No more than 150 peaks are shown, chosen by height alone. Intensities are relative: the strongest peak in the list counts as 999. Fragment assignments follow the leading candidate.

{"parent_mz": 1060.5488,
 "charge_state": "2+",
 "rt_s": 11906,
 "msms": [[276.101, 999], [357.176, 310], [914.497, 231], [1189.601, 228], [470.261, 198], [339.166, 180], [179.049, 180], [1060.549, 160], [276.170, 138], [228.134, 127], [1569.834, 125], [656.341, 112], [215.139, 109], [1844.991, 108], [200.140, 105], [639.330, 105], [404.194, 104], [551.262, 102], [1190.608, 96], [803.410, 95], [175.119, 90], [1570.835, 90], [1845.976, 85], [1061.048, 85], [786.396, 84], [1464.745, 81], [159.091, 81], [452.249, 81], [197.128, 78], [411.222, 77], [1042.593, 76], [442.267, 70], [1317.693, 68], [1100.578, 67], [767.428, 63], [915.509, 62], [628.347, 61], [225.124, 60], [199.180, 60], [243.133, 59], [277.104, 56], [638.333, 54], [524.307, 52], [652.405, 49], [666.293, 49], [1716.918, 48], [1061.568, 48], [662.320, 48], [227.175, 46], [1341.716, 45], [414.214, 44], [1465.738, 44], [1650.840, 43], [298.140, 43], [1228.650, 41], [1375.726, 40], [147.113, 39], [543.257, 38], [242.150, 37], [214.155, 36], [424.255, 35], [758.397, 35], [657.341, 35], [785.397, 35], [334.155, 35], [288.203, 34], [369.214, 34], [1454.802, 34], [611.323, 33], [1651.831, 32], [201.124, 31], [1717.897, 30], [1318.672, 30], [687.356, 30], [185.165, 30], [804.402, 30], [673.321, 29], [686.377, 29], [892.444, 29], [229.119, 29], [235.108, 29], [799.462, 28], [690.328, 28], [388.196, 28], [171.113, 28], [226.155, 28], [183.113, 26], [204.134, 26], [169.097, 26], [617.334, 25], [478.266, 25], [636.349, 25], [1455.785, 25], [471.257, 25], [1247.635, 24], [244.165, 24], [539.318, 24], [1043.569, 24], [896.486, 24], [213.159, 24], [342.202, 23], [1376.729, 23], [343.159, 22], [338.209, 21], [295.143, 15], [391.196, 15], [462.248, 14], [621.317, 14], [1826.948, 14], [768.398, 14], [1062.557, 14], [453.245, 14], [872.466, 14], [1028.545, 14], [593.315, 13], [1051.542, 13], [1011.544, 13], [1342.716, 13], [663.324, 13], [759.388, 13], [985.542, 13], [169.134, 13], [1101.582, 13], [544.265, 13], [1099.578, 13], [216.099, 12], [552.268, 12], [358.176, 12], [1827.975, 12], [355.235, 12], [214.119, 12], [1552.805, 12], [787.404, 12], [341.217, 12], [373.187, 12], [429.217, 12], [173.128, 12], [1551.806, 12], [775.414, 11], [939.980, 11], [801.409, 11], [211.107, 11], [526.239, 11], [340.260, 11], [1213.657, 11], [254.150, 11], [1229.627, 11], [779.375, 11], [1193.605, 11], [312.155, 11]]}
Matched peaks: y2 276.101, b3 357.176, b15-NH3²⁺ 914.497, y10 1189.601, b4 470.261, b3-H2O 339.166, y1 179.049, parent²⁺ 1060.549, internal FK 276.170, internal IN 228.134, b13 1569.834, b5 656.341, a2 215.139, b15 1844.991, internal IN-CO 200.140, y3 404.194, y4 551.262, y10 iso1 1190.608, b6 803.410, b13 iso1 1570.835, parent²⁺ iso1 1061.048, b6-NH3 786.396, y12 1464.745, W immonium 159.091, b4-H2O 452.249, internal PAEL 411.222, a4 442.267, y11 1317.693, a5 628.347, b2-H2O 225.124, internal LI-CO 199.180, b2 243.133, y2 iso1 277.104, b5-H2O 638.333, internal PAELI 524.307, y5 666.293, b14 1716.918, internal LI 227.175, b11 1341.716, internal NLW 414.214, y12 iso1 1465.738, y13 1650.840, internal PAE 298.140, b10 1228.650, b5 iso1 657.341, b6-H2O 785.397, internal WF 334.155, b12 1454.802, y13 iso1 1651.831, internal ID-CO 201.124, y7 892.444, internal ID 229.119, internal KP 226.155, internal PA 169.097, internal LID 342.202, internal DFK 391.196, internal WFK 462.248, b8 1028.545, parent-H2O²⁺ 1051.542, b8-NH3 1011.544, b11 iso1 1342.716, b9 1099.578, y4 iso1 552.268, b3 iso1 358.176, b15-NH3 1827.975, b13-NH3 1552.805, b6-NH3 iso1 787.404, internal INL 341.217, b13-H2O 1551.806, a6 775.414, y6 779.375
Top candidate: EINLWFKPAELIDFKPC[+57.0215]
Match confidence: confident
Elemental formula: C101H150N22O26S | Calculated mass: 2119.0812 Da | Precursor mass error: +0.9 ppm | Share of listed intensity explained: 72% | Bonds covered: 15 of 16 | Precursor neutral mass: 2119.083 Da | Cleavage: one end was not made by the enzyme

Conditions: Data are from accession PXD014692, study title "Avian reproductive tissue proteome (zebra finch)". Taxonomy: Taeniopygia guttata. Sample details: run type: fraction series; extract: RIPA buffer protein extract, SDS-PAGE in-gel tryptic digest. The protease used was trypsin. Mass spectrometer Q Exactive, fragmentation HCD.